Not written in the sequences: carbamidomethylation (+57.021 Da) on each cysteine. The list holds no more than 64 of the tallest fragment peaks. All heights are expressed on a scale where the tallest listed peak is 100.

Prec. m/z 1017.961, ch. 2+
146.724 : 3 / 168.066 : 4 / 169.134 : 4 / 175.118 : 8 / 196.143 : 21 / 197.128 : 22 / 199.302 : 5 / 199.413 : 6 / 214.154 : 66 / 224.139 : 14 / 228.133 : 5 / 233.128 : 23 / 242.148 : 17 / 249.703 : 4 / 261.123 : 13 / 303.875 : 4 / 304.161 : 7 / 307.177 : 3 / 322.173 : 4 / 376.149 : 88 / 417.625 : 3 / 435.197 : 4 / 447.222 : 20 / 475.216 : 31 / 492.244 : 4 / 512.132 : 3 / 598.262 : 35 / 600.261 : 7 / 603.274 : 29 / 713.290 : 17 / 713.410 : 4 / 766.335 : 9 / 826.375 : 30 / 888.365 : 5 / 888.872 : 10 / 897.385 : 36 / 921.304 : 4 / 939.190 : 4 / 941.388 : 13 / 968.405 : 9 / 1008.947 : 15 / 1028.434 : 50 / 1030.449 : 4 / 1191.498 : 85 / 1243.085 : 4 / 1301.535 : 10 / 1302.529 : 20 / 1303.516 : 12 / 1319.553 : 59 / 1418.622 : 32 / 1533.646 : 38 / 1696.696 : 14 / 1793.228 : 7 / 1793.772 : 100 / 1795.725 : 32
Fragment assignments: 1793.772 y14, 376.149 internal PYD, 1191.498 y9, 214.154 a2, 1319.553 y10, 1028.434 y8, 1533.646 y12, 897.385 y14++, 598.262 y4, 1418.622 y11, 475.216 internal PYDV, 826.375 y6, 603.274 internal PYDVQ, 233.128 internal PY-CO, 1302.529 y10-NH3, 242.148 b2, 713.290 y5, 1008.947 precursor-H2O++, 1696.696 y13, 224.139 b2-H2O, 261.123 internal PY, 888.872 y14-NH3++, 1301.535 y10-H2O, 766.335 internal PYDVQY, 175.118 y1, 304.161 y2, 600.261 b5-NH3, 228.133 internal VQ, 322.173 b3-NH3, 435.197 y3
Peptide call: QIPYDVQYSDIDYMER
Certainty: 0.99
Chemical formula: C90H131N21O31S
Calculated monoisotopic mass: 2033.9041 Da
Intensity explained: 81%
Bond coverage: 13 of 15
Observed mass: 2033.907 Da
Order not shown by the fragments: Q1-I2, S9-D10

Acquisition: Sample conditions: strain: C57BL/6J; material: feces; treatment: 20% casein protein diet. The protein sample was treated with trypsin for digestion. Fragment spectra were generated by HCD and measured on Q Exactive HF.